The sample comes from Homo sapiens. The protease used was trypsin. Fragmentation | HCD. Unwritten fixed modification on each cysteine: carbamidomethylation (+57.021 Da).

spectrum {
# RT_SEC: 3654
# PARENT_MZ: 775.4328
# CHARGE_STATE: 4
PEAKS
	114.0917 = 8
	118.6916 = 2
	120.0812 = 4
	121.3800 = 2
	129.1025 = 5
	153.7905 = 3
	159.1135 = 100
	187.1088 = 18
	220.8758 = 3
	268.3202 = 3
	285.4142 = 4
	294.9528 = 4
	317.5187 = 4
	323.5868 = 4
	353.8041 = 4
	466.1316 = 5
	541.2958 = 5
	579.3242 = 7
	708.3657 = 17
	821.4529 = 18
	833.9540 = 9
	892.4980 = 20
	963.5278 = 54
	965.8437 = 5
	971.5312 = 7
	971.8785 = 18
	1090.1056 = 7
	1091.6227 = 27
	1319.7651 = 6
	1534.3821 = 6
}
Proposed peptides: {"SVGNTLVLHQTALVEAFNLKAAIEYQLR": "probable"}
Modified residues: none | Monoisotopic mass: 3097.6924 Da | Mass error: +3.1 ppm | Intensity explained: 72% | Backbone bonds with an ion: 7 of 27 | Neutral mass: 3097.702 Da | Stretches of unproven order: S1-V2, G3-L19, Y25-R28
Fragment assignments: 579.3242 = y(4), 708.3657 = y(5), 821.4529 = y(6), 892.4980 = y(7), 963.5278 = y(8), 1091.6227 = y(9), 971.5312 = y(26)^3, 187.1088 = b(2), 159.1135 = a(2), 120.0812 = imm F